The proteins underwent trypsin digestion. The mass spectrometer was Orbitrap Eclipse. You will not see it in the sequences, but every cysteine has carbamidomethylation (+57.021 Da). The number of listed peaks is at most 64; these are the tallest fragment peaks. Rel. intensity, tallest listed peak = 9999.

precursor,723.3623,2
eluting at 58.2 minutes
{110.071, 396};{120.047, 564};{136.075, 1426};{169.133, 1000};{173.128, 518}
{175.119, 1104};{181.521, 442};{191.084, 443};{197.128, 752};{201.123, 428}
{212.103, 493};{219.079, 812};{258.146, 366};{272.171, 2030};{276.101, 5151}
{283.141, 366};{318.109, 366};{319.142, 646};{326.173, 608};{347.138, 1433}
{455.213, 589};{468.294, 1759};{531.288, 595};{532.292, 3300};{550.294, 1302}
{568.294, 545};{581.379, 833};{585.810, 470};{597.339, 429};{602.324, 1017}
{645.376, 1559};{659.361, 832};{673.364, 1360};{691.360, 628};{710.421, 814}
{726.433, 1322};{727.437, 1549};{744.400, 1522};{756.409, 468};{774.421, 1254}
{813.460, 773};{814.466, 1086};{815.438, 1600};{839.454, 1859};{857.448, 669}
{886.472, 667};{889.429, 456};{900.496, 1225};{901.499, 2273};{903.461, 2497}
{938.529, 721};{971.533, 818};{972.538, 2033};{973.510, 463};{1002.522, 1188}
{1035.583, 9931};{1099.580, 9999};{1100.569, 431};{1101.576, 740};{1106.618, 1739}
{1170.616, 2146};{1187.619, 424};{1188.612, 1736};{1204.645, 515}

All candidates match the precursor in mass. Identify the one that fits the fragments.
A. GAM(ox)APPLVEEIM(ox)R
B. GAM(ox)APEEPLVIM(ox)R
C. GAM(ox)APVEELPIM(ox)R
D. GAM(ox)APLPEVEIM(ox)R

C, GAM(ox)APVEELPIM(ox)R.

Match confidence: near certain
Fragment assignments: y1 175.119; b3-64 212.103; b3 276.101; b4-64 283.141; a4 319.142; int(PVE) 326.173; b4 347.138; int(PVEE) 455.213; y4-64 468.294; y4 532.292; y9^2 550.294; int(PVEEL) 568.294; y5-64 581.379; y10^2 585.810; y5 645.376; prec-64^2 691.360; y6-64 710.421; y6-18 756.409; y6 774.421; y7 903.461; y8-64 938.529; y8 1002.522; y9-64 1035.583; y9 1099.580; y10-64 1106.618; y10 1170.616
Apparently also in the isolation window: FVHSTALTYSSSAAAAAVQER (3+, m/z 723.03): y4 531.288; y5 602.324; y6 673.364; y7 744.400; y8 815.438; b8 857.448; y9 886.472; y10 973.510